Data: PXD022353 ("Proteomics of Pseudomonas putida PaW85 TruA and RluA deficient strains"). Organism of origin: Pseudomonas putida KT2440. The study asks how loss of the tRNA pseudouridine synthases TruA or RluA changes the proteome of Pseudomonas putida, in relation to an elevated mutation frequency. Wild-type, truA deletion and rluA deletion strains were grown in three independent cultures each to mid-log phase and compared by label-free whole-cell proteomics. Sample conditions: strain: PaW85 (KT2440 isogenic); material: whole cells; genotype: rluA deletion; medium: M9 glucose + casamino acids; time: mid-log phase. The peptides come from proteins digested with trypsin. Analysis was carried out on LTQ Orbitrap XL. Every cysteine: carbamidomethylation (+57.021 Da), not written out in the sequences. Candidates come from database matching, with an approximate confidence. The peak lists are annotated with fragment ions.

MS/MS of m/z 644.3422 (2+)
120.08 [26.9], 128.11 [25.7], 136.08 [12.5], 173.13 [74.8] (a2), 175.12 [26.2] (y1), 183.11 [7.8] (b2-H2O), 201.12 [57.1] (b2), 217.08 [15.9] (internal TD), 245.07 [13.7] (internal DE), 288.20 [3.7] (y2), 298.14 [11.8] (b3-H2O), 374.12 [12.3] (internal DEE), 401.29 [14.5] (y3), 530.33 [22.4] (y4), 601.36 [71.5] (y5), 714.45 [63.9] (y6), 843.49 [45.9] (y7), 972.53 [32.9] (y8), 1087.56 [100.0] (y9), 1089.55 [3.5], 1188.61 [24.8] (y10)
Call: VTDEELAELIR (99%)
Explained intensity: 90%; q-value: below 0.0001; Source protein: Pterin-4-alpha-carbinolamine dehydratase (phhB, Q88EH2); Neutral mass: 1286.670 Da; Stretches of unproven order: none